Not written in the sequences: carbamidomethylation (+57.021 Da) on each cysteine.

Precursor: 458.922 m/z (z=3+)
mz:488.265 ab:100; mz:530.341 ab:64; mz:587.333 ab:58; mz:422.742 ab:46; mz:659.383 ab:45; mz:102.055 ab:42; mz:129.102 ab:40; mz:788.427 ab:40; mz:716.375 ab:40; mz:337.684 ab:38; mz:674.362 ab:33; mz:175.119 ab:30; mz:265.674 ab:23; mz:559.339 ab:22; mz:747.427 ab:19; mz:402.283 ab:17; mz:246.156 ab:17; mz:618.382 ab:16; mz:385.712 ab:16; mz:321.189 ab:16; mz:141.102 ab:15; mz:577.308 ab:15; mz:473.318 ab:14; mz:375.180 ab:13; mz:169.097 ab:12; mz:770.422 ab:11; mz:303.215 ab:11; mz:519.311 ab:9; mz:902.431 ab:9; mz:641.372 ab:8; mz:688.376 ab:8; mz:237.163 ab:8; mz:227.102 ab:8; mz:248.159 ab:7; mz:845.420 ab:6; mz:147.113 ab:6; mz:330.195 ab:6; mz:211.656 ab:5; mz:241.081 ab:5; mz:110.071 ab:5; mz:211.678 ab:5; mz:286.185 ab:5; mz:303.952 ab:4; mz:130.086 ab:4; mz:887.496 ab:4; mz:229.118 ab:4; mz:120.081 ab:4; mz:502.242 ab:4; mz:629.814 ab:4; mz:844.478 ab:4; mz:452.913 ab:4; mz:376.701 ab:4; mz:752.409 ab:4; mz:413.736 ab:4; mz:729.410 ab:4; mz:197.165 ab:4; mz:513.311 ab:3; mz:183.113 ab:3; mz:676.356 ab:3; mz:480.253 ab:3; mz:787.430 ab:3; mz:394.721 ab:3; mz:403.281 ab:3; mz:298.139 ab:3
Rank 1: RMSLVEEGAVKR
Assignment confidence: very high, 99%
PTMs: none
Intensity explained: 63%
Bond coverage: 9 of 11
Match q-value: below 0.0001
Neutral mass: 1373.744 Da
Identified fragments: 102.055 E immonium | 175.119 y1 | 229.118 int(VE) | 237.163 y4²⁺ | 265.674 y5²⁺ | 286.185 y2-NH3 | 303.215 y2 | 321.189 y6-H2O²⁺ | 330.195 y6²⁺ | 375.180 b3 | 385.712 y7-H2O²⁺ | 394.721 y7²⁺ | 402.283 y3 | 473.318 y4 | 488.265 b4 | 513.311 y5-NH3 | 530.341 y5 | 559.339 a5 | 587.333 b5 | 641.372 y6-H2O | 659.383 y6 | 688.376 a6 | 716.375 b6 | 770.422 y7-H2O | 788.427 y7 | 845.420 b7 | 887.496 y8 | 902.431 b8

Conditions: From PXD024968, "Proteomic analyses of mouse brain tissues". Taxon: Mus musculus. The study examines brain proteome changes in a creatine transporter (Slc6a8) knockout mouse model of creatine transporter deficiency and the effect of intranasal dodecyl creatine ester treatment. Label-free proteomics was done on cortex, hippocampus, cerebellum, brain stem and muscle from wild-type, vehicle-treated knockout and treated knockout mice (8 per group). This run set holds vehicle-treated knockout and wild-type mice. The proteins had been digested by trypsin. The fragmentation method was HCD, and the measurements were made on Q Exactive HF.